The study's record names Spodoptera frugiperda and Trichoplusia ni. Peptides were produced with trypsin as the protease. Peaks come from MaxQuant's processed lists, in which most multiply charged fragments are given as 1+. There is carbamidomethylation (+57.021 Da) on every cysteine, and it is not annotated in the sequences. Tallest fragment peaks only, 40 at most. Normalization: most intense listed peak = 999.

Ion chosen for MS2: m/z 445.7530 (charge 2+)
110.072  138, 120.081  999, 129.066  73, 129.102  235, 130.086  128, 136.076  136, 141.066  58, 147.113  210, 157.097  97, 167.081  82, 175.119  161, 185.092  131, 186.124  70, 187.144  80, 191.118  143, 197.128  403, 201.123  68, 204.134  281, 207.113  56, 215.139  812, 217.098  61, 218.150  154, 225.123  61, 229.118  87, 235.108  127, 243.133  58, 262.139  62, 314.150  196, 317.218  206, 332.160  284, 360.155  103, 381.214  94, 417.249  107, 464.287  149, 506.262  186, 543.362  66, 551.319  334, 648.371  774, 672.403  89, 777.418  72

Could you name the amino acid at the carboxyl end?
K (lysine).

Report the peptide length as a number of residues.
The peptide is 8 residues long.

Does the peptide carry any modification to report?
Negative.

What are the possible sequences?
ITGLPFDK
Estimated probability: 0.98

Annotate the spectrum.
{"120.081": "imm F", "129.102": "y1-H2O", "130.086": "y1-NH3", "147.113": "y1", "187.144": "a2", "197.128": "b2-H2O", "215.139": "b2", "262.139": "y2", "360.155": "internal PFD", "464.287": "b5-H2O", "506.262": "y4", "777.418": "y7"}